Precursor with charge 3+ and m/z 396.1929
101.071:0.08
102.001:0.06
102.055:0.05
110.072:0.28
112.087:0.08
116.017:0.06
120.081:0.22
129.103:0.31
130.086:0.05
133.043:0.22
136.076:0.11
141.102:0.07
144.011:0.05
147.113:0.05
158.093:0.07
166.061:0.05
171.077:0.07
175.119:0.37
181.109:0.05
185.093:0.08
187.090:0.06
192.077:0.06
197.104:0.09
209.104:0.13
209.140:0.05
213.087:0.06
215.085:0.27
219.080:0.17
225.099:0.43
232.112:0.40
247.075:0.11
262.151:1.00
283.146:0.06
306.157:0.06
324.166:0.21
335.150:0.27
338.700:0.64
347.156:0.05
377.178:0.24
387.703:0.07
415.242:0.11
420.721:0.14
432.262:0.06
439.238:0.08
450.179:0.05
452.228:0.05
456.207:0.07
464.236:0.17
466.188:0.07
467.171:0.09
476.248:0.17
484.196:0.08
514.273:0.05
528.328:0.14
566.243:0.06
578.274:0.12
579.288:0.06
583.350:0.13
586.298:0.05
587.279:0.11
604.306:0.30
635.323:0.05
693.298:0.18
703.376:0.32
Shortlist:
1) C[Carbamidomethyl]VSHVQVDSR (prob. 99%)
Modifications: carbamidomethylation on C1; Monoisotopic mass: 1185.5561 Da; Matched intensity: 52%; Bond coverage: 8 of 9; From protein: Tudor domain-containing protein 3 (TDRD3, Q9H7E2); Protein's organism: Homo sapiens; Neutral mass: 1185.557 Da
Peak identities:
- imm. Q, 101.07
- imm. H, 110.07
- imm. R-NH3, 112.09
- a1, 133.04
- y1-NH3, 158.09
- y1, 175.12
- SH-CO internal, 197.10
- SH internal, 225.10
- a2, 232.11
- y2, 262.15
- VSH-H2O internal, 306.16
- VSH internal, 324.17
- y3, 377.18
- y7^2+, 420.72
- SHVQ internal, 452.23
- y8^2+, 464.24
- b4-H2O, 466.19
- y4, 476.25
- b4, 484.20
- y5-H2O, 586.30
- y5-NH3, 587.28
- y5, 604.31
- y6, 703.38

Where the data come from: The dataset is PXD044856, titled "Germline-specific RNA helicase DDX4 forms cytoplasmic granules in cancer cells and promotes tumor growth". Sample species: Homo sapiens. Immunoprecipitation with anti-DDX4 or control IgG; peptides separated on a 15 cm C18 nano-column with a 40 min gradient on Easy-nLC1200 coupled to Q Exactive HF, data-dependent top-10 HCD. The sample: treatment: anti-DDX4 immunoprecipitation; extract: immunoprecipitate. The digestion used trypsin. The technique used to fragment the peptides was HCD.